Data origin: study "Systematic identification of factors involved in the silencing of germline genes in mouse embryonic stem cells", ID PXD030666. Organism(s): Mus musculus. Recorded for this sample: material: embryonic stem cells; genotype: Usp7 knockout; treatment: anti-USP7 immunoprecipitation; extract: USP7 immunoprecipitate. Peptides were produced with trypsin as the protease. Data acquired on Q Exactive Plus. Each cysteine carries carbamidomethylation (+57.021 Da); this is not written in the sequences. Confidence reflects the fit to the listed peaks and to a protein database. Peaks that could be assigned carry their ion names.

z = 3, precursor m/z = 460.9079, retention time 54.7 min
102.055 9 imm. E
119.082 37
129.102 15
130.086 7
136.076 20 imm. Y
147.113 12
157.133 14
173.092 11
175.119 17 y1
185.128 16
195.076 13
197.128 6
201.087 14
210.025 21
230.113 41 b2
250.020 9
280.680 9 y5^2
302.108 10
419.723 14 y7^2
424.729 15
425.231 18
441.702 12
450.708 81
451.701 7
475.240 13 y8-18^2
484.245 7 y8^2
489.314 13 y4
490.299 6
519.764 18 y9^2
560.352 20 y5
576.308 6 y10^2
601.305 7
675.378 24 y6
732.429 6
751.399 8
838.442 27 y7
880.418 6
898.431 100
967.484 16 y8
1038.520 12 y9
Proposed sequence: TQIAEYDASVKR
Conf.: 99%
Mods: none
Molecular formula: C59H97N17O21
Intensity explained: 37%
Bonds covered: 8 of 11
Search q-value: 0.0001
Protein match: Centriole and centriolar satellite protein OFD1 (Ofd1, Q80Z25)
Position in protein: 523-534
Order taken from the database: T1-Q2, S9-K11